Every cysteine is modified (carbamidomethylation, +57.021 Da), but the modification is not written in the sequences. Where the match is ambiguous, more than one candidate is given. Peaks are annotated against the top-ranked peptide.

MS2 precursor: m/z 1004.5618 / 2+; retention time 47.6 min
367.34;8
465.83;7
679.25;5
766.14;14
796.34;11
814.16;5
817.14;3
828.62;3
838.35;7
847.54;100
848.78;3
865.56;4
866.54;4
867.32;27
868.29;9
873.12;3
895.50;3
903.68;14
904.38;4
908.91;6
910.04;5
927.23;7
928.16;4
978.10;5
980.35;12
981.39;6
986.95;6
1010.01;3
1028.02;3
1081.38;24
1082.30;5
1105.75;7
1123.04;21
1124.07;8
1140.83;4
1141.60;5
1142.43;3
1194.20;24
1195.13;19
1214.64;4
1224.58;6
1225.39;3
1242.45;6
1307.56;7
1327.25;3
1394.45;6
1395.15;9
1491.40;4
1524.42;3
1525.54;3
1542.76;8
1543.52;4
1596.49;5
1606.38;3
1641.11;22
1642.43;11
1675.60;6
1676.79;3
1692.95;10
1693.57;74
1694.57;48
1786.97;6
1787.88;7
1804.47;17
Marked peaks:
* 679.25 = y6
* 766.14 = y7
* 867.32 = y8
* 980.35 = y9
* 1081.38 = y10
* 1194.20 = y11
* 1307.56 = y12
* 1693.57 = y16
* 847.54 = y16++
* 903.68 = y17++
* 814.16 = b8
* 927.23 = b9
* 1141.60 = b11
* 1242.45 = b12
* 1542.76 = b15
* 1675.60 = y16-H2O
* 796.34 = b8-H2O
* 1224.58 = b12-H2O
* 1786.97 = b17-H2O
* 1787.88 = b17-NH3
* 868.29 = y8 M+1
* 928.16 = b9 M+1
* 981.39 = y9 M+1
* 1082.30 = y10 M+1
* 1142.43 = b11 M+1
* 1195.13 = y11 M+1
* 1694.57 = y16 M+1
Top hit: NSIPTTSILTITSNVVYGK [secure]
PTMs: none
Monoisotopic mass: 2007.0888 Da
Error: +10.1 ppm
Bond coverage: 10 of 18
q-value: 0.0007
Source protein: Formate acetyltransferase (C8U37_10827, A0A2T5IKY9)
Protein positions: 584-602
Organism: Trichococcus patagoniensis
Precursor neutral mass: 2007.109 Da
Residues the ladder does not order: N1-S2, P4-S7, N14-V15, V16-K19

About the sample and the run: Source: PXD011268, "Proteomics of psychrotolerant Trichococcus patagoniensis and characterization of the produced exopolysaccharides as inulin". The sample comes from Trichococcus patagoniensis. Recorded for this sample: strain: DSM 18806T; material: cells; treatment: growth at 0 °C; extract: French press lysate, in-gel tryptic digest; fraction: gel slice b. The digest was prepared with trypsin. The instrument in this experiment was LTQ Orbitrap; ions were fragmented by CID. Low-resolution MS/MS; allow 0.5 m/z on fragment masses.